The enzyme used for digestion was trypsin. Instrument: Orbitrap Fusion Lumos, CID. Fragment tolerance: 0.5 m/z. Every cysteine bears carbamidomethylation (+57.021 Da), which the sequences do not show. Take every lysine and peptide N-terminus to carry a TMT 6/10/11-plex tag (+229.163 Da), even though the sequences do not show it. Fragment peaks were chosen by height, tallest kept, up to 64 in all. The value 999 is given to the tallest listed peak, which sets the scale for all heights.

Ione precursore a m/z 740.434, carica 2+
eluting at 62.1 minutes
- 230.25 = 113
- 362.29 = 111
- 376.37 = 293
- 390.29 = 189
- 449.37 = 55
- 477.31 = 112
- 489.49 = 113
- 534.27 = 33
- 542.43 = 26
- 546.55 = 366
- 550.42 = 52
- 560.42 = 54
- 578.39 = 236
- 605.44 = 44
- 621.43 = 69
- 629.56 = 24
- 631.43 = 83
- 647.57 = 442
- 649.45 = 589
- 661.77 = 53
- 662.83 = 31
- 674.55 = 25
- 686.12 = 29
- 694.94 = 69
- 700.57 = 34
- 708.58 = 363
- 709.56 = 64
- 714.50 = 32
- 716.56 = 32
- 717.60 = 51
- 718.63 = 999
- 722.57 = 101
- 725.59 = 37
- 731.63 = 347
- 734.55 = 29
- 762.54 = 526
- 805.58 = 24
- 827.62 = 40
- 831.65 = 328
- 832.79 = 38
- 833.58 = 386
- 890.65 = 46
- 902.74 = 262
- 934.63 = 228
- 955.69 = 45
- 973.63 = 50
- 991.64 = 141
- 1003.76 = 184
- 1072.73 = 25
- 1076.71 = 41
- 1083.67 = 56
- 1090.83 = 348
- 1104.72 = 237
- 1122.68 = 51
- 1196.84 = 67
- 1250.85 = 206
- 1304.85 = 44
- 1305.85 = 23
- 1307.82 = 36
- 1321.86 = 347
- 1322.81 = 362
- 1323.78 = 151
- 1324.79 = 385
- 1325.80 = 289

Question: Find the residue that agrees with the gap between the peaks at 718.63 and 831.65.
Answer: The spacing comes out at 113.02. That corresponds to leucine or isoleucine (L/I), residue mass 113.08.

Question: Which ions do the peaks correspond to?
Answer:
| m/z | ion |
|---|---|
| 376.37 | y1 |
| 489.49 | y2 |
| 546.55 | y3 |
| 647.57 | y4 |
| 718.63 | y5 |
| 831.65 | y6 |
| 902.74 | y7 |
| 1003.76 | y8 |
| 1090.83 | y9 |
| 390.29 | b1 |
| 477.31 | b2 |
| 578.39 | b3 |
| 649.45 | b4 |
| 762.54 | b5 |
| 833.58 | b6 |
| 934.63 | b7 |
| 991.64 | b8 |
| 1104.72 | b9 |
| 629.56 | y4-H2O |
| 700.57 | y5-H2O |
| 1072.73 | y9-H2O |
| 560.42 | b3-H2O |
| 631.43 | b4-H2O |
| 973.63 | b8-H2O |
| 362.29 | a1 |
| 449.37 | a2 |
| 550.42 | a3 |
| 621.43 | a4 |
| 734.55 | a5 |
| 805.58 | a6 |
| 1076.71 | a9 |
| 731.63 | p-H2O^2 |
| 832.79 | y6 M+1 |

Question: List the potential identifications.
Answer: CSTAIATGLK
Conf.: 99%

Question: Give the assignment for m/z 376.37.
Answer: m/z 376.37 corresponds to y1, i.e. the last residue (K), charge 1+.

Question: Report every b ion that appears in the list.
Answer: b1, b2, b3, b4, b5, b6, b7, b8 and b9.

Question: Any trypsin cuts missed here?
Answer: There are none.

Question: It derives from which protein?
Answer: Kinesin-like protein KIFC1 (KIFC1, Q9BW19), residues 95 to 104.